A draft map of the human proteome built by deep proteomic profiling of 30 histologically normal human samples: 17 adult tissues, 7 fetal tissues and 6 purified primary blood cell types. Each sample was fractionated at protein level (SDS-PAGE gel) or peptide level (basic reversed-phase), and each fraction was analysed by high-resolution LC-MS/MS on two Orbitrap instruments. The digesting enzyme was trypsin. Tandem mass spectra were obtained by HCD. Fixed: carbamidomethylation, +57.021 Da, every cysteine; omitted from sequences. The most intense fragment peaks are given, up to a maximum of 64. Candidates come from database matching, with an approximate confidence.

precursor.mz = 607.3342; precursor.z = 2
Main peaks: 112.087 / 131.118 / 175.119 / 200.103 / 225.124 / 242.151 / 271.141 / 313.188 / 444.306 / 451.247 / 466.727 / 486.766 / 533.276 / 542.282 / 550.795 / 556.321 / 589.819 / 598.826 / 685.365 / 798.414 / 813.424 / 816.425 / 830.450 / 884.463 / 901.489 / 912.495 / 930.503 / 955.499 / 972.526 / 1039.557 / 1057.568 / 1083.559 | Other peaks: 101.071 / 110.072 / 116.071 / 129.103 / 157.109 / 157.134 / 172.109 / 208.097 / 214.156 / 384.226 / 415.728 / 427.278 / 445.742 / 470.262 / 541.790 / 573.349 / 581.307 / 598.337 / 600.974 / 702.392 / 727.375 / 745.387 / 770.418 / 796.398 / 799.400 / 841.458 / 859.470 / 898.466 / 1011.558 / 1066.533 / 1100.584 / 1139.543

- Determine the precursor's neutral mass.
  Neutral mass: 1212.654 Da; formula: (m/z − 1.00728) × 2.

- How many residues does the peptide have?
  Residues: 10.

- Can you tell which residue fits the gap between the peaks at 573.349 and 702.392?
  The distance between the peaks is 129.043, which fits the residue mass of glutamate (E), 129.043.

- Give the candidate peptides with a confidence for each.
  LQAAQEELRR
Probability: 0.99

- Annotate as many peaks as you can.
  101.071 immonium Q, 112.087 immonium R-17, 157.109 y1-18, 172.109 internal-QA-28, 175.119 y1, 200.103 internal-QA, 214.156 a2, 225.124 b2-17, 242.151 b2, 271.141 internal-QAA, 313.188 b3, 384.226 b4, 415.728 y6^2, 427.278 y3-17, 444.306 y3, 451.247 y7^2, 486.766 y8^2, 541.790 y9-18^2, 542.282 y9-17^2, 550.795 y9^2, 556.321 y4-17, 573.349 y4, 598.337 p-18^2, 598.826 p-17^2, 685.365 y5-17, 702.392 y5, 813.424 y6-17, 830.450 y6, 884.463 y7-17, 901.489 y7, 955.499 y8-17, 972.526 y8, 1011.558 a9, 1039.557 b9, 1083.559 y9-17, 1100.584 y9

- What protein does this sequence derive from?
  Rootletin (CROCC, Q5TZA2), residues 629 to 638; it is shared, with other genes numbering 1.

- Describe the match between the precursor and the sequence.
  A theoretical m/z of 607.3360 puts the error at -3.0 ppm.

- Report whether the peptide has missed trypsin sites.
  Missed cleavages: 1; C-terminal to R9.